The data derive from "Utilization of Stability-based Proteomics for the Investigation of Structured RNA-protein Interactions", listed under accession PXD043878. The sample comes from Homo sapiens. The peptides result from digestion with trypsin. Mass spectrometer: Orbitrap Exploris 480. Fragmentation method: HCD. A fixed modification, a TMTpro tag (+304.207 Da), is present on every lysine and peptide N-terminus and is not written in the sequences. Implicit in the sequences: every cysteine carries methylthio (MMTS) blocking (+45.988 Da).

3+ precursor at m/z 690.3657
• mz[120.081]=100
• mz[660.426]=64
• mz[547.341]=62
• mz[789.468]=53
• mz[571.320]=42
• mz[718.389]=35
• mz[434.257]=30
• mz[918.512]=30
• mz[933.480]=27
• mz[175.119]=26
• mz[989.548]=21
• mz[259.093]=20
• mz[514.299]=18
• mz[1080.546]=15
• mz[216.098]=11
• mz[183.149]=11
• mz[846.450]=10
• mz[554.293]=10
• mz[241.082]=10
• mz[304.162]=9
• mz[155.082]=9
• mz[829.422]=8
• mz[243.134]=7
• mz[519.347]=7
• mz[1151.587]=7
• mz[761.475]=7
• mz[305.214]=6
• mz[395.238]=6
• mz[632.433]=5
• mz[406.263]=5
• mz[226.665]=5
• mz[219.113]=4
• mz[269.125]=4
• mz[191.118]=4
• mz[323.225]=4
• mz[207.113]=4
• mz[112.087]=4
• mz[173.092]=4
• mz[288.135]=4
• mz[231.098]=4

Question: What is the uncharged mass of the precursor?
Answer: 2068.075 Da, the result of (m/z minus 1.00728) times 3.

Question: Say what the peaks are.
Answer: [(120.081, "immonium F"), (660.426, "b3"), (547.341, "b2"), (789.468, "b4"), (571.320, "y5"), (718.389, "y6"), (434.257, "b1"), (918.512, "b5"), (933.480, "y8"), (175.119, "y1"), (989.548, "b6"), (259.093, "EE internal"), (514.299, "y4"), (1080.546, "y9"), (216.098, "SQ internal"), (846.450, "y7"), (554.293, "y5-NH3"), (241.082, "EE-H2O internal"), (304.162, "y2"), (155.082, "GP internal"), (829.422, "y7-NH3"), (243.134, "LE internal"), (519.347, "a2"), (1151.587, "y10"), (761.475, "a4"), (305.214, "tag ion"), (632.433, "a3"), (406.263, "a1"), (219.113, "AF internal"), (191.118, "AF-CO internal"), (112.087, "immonium R-NH3"), (231.098, "EE-CO internal")]

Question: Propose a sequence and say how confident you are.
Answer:
1) ELLEEAFSQFGPIER, 0.99

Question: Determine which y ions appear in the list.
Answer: y1, y2, y4, y5, y6, y7, y8, y9 and y10.